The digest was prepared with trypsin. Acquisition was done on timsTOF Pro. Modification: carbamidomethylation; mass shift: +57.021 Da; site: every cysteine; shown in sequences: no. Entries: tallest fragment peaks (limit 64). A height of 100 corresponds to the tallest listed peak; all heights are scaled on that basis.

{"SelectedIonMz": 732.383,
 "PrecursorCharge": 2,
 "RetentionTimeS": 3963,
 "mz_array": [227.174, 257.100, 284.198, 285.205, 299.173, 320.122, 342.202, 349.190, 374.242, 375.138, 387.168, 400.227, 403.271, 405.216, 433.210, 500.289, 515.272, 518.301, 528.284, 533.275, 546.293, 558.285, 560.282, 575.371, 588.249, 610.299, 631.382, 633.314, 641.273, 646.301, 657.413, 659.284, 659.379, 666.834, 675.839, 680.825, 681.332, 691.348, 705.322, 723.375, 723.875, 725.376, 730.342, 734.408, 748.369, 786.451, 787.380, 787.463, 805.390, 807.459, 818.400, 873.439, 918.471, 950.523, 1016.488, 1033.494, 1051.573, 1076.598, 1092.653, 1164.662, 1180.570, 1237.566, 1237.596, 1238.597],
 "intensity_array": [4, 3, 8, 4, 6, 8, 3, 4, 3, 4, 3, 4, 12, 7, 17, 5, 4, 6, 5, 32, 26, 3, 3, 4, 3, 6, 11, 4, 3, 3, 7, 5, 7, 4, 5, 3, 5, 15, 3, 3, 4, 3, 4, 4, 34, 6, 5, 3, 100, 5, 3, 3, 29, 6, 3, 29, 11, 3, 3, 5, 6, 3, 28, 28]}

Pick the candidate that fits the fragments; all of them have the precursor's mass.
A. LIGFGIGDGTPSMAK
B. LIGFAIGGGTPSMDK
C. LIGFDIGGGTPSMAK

C, peptide LIGFDIGGGTPSMAK. Matching the b and y ions to the spectrum gives 9 for A, 7 for B and 14 for C.

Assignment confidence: 0.99
Ion assignments: 227.174 b2, 284.198 b3, 320.122 internal GFD, 349.190 y3, 387.168 internal PSMA, 433.210 internal IGFD, 515.272 y5-H2O, 518.301 a5, 528.284 b5-H2O, 533.275 y5, 546.293 b5, 610.299 y13-H2O++, 631.382 a6, 659.379 b6, 666.834 y14-H2O++, 675.839 y14++, 691.348 y7, 723.375 parent-H2O++, 723.875 parent-NH3++, 748.369 y8, 787.380 y9-H2O, 805.390 y9, 918.471 y10, 1016.488 y11-NH3, 1033.494 y11, 1180.570 y12, 1237.596 y13, 1238.597 y13 iso1